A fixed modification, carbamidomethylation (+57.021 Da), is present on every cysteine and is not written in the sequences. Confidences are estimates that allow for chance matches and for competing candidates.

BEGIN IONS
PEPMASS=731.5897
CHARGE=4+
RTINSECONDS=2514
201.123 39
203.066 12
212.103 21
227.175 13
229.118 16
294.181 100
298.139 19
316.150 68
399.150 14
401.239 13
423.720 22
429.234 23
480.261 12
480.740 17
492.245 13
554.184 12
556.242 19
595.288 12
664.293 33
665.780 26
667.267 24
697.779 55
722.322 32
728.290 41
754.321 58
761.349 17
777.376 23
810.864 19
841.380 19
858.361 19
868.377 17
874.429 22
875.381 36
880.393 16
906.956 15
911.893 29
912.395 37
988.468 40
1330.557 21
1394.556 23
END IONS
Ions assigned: LS internal at 201.123, SD internal at 203.066, b2 at 212.103, IL internal at 227.175, DI internal at 229.118, y2 at 294.181, LSD-H2O internal at 298.139, LSD internal at 316.150, PGED internal at 399.150, ILSD internal at 429.234, y4-CH4SO at 492.245, y4 at 556.242, y6-CH4SO at 664.293, y12-CH4SO++ at 665.780, y12++ at 697.779, y13-CH4SO++ at 722.322, y6 at 728.290, y13++ at 754.321, y7-CH4SO at 777.376, y14++ at 810.864, y7 at 841.380, b8-NH3 at 858.361, y15++ at 868.377, b8 at 875.381, y16++ at 911.893, y16++ isotope at 912.395, b9 at 988.468, y12-CH4SO at 1330.557, y12 at 1394.556
Candidate peptides:
1) NPGEDKYAILSDILGDEDHLGDM[Oxidation]DFK (90%)
Modified residues: oxidation on M23; Explained intensity: 83%; Measured neutral mass: 2922.330 Da; Residues whose order the peaks leave open: N1-P2, G3-A8, G15-H19, G21-D22, M23-D24, F25-K26

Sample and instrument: Protein cleavage by trypsin. Mass spectrometer: Q Exactive. Fragmentation method: HCD.